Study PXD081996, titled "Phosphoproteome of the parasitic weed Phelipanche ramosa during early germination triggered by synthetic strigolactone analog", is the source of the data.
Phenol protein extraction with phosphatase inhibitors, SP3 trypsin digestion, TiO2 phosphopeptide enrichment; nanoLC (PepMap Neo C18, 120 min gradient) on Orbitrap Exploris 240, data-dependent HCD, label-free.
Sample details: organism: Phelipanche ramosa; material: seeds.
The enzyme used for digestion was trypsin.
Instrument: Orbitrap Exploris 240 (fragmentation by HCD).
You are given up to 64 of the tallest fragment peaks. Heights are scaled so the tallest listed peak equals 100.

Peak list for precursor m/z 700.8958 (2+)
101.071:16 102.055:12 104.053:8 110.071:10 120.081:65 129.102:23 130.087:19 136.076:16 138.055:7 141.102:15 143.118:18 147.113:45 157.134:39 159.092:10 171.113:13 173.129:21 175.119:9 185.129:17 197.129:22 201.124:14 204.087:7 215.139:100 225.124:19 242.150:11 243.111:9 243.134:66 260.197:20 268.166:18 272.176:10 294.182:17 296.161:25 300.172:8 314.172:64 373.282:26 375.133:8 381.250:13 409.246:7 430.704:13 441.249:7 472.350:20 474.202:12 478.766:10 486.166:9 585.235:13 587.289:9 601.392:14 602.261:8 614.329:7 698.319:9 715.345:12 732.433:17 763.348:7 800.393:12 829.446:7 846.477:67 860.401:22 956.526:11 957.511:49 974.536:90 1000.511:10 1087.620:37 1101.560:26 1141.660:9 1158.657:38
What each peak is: y1 at 147.113, y2 at 260.197, y3 at 373.282, y4 at 472.350, y5 at 601.392, y6 at 732.433, y7 at 846.477, y8 at 974.536, y9 at 1087.620, y10 at 1158.657, b2 at 243.134, b3 at 314.172, b7 at 800.393, y1-H2O at 129.102, y1-NH3 at 130.087, y7-NH3 at 829.446, y8-H2O at 956.526, y8-NH3 at 957.511, y8-H2O^2+ at 478.766, b2-H2O at 225.124, b3-H2O at 296.161, b4-H2O at 409.246, a1 at 102.055, a2 at 215.139, internal-LA-CO at 157.134, internal-LA at 185.129, internal-IQ at 242.150, internal-QN at 243.111, internal-NME at 375.133, internal-NMEV at 474.202, immonium Q at 101.071, immonium M at 104.053
Best candidate: ELAIQNMEVLLK (confidence 99%)
Modifications: none
Formula: C62H109N15O19S
Calculated monoisotopic mass: 1399.7745 Da
Matched intensity: 67%
Backbone bonds with an ion: 10 of 11
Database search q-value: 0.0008
Observed mass: 1399.777 Da